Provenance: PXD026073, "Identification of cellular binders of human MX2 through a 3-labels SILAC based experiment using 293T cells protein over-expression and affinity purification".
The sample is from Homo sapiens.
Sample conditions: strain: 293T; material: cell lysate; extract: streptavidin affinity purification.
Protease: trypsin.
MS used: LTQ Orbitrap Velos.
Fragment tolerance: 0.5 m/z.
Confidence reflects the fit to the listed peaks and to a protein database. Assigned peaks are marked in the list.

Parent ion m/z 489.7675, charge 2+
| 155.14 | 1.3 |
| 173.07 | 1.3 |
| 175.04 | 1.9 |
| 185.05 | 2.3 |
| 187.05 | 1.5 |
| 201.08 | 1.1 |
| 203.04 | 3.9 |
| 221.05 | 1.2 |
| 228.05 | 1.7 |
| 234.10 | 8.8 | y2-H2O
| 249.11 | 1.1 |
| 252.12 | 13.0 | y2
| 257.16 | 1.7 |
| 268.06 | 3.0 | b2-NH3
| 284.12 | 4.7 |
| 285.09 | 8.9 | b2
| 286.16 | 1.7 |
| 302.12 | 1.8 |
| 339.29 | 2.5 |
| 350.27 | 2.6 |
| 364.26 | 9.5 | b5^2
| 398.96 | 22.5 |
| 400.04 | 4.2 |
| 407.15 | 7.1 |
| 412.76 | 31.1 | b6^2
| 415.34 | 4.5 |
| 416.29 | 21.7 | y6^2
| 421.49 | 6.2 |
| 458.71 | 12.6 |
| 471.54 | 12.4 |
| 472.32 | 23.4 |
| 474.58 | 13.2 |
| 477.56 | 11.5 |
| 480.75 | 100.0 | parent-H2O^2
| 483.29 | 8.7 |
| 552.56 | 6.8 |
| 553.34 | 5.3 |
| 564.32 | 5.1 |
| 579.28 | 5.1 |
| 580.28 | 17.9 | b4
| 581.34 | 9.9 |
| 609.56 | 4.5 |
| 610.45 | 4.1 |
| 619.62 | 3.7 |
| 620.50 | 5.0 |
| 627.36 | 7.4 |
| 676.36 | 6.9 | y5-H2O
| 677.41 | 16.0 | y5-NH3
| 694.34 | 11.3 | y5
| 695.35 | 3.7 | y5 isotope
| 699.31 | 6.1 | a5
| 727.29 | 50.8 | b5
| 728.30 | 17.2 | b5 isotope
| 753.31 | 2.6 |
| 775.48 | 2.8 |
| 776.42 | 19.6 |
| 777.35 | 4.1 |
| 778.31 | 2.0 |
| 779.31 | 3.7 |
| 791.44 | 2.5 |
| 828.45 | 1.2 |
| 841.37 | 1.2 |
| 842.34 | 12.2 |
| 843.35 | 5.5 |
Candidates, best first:
#1 FHR(+10)EFPK(+8), probability 0.99
Mods: a heavy SILAC label on R3 and a heavy SILAC label on K7
Molecular formula: C34[13C]12H65N7[15N]6O10
Error: +0.2 ppm
Intensity explained: 54%
Backbone bonds with an ion: 5 of 6
Source protein: Acetyl-CoA carboxylase 1 (ACACA, Q13085)
Protein's organism: Homo sapiens
Measured neutral mass: 977.520 Da
Order taken from the database: R3-E4